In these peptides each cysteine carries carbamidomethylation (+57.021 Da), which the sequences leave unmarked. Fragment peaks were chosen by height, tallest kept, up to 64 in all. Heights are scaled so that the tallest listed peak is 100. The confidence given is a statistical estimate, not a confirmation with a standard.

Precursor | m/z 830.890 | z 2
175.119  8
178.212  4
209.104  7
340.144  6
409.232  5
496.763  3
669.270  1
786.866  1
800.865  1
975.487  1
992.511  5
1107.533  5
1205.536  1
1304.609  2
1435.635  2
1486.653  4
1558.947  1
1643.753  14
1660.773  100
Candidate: AHMVDDAQNNRPHR, probability 90%
Chemical formula: C66H105N27O22S
Backbone bonds with an ion: 6 of 13
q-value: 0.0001
Precursor neutral mass: 1659.765 Da
Order not shown by the fragments: A1-H2, V4-D5, A7-R11, P12-H13
Labelled peaks:
175.119  8 "y1"
178.212  4 "n/a"
209.104  7 "b2"
340.144  6 "b3"
409.232  5 "y3"
496.763  3 "y8²⁺"
669.270  1 "b6"
786.866  1 "y13-NH3²⁺"
800.865  1 "n/a"
975.487  1 "y8-NH3"
992.511  5 "y8"
1107.533  5 "y9"
1205.536  1 "y10-NH3"
1304.609  2 "y11-NH3"
1435.635  2 "y12-NH3"
1486.653  4 "b13"
1558.947  1 "n/a"
1643.753  14 "n/a"
1660.773  100 "precursor"

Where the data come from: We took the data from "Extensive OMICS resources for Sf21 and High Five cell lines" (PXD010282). Organisms in this study: Spodoptera frugiperda and Trichoplusia ni. Recorded for this sample: strain: High Five; material: cells; extract: tryptic peptides, high pH reversed-phase prefractionated; method: MaxQuant Andromeda peak list, HCD FTMS. Enzymatic digestion was performed using trypsin. Charge deconvolution was applied to those fragments whose charge was readable.